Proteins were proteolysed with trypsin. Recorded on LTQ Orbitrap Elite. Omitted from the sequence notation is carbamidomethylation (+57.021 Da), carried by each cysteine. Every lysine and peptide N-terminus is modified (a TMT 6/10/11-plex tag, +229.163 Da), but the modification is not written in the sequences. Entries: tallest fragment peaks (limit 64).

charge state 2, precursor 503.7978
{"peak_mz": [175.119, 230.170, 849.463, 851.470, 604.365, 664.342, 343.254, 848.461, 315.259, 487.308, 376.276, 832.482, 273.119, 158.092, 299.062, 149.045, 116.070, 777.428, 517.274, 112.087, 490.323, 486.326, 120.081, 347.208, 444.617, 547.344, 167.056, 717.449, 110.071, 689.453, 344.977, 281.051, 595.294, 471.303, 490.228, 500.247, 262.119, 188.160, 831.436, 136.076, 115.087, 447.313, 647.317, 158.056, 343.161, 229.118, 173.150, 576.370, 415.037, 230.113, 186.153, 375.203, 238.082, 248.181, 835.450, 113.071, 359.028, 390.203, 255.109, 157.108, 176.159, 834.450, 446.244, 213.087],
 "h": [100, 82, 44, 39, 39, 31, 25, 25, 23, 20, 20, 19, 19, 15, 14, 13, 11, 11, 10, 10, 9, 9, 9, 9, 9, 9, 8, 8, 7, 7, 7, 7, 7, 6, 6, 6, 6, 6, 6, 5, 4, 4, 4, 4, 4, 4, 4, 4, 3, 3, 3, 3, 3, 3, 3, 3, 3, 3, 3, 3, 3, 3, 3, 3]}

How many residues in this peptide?
7 residues.

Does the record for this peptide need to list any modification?
The answer is no.

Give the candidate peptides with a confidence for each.
1. IFGGLDR - 99%

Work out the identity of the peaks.
m/z 112.087: imm. R-NH3
m/z 120.081: imm. F
m/z 157.108: y1-H2O
m/z 158.092: y1-NH3
m/z 175.119: y1
m/z 229.118: int LD
m/z 230.170: intact tag
m/z 262.119: int FGG
m/z 273.119: y2-NH3
m/z 315.259: a1
m/z 343.161: int GGLD
m/z 343.254: b1
m/z 375.203: int FGGL
m/z 490.323: b2
m/z 500.247: y5-NH3
m/z 517.274: y5
m/z 547.344: b3
m/z 576.370: a4
m/z 604.365: b4
m/z 647.317: y6-NH3
m/z 664.342: y6
m/z 689.453: a5
m/z 717.449: b5
m/z 832.482: b6

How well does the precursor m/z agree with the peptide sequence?
That is an error of 0.0 ppm, since the calculated m/z is 503.7978.